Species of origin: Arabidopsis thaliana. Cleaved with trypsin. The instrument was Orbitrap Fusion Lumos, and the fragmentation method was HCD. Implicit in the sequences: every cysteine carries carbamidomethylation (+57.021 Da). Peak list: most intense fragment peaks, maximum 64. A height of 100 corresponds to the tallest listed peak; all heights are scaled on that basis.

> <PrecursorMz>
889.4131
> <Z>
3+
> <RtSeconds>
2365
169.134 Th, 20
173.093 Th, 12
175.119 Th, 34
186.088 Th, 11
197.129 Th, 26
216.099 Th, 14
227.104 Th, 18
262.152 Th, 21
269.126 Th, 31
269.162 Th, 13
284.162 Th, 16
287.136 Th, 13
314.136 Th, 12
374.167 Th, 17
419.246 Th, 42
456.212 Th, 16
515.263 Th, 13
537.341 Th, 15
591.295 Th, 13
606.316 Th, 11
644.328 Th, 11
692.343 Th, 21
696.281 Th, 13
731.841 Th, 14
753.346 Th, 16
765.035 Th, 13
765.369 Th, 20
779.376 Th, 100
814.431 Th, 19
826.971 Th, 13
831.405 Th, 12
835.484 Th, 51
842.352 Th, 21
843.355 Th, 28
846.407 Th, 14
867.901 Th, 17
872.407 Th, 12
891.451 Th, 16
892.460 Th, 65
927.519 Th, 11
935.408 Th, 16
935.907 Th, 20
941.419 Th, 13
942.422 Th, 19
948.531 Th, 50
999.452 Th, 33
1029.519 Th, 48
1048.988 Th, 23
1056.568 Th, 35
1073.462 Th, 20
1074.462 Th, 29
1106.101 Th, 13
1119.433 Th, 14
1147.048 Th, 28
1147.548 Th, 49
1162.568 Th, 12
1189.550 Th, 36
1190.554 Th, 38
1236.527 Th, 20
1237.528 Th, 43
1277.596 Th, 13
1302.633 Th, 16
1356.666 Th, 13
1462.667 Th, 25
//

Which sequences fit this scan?
GTQSPVVKDEYCLCHLSTGDMLR
P(correct): 0.90
Competing matches: none found

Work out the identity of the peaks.
169.134 -> internal PV-CO, 175.119 -> y1, 197.129 -> internal PV, 216.099 -> internal QS, 269.126 -> b3-H2O, 284.162 -> internal SPV, 287.136 -> b3, 374.167 -> b4, 419.246 -> y3, 515.263 -> y9++, 591.295 -> y5, 692.343 -> y6, 731.841 -> y12++, 779.376 -> y7, 892.460 -> y8, 935.408 -> y15++, 935.907 -> y15++ 13C, 999.452 -> y16++, 1029.519 -> y9, 1048.988 -> y17++, 1147.048 -> y19++, 1147.548 -> y19++ 13C, 1189.550 -> y10, 1190.554 -> y20++, 1302.633 -> y11, 1462.667 -> y12

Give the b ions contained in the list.
b3 and b4.

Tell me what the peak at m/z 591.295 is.
The peak at m/z 591.295 comes from y5, that is, the last 5 residues (GDMLR), charge 1+.

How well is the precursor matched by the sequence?
Computed m/z 889.4172, giving -4.6 ppm error.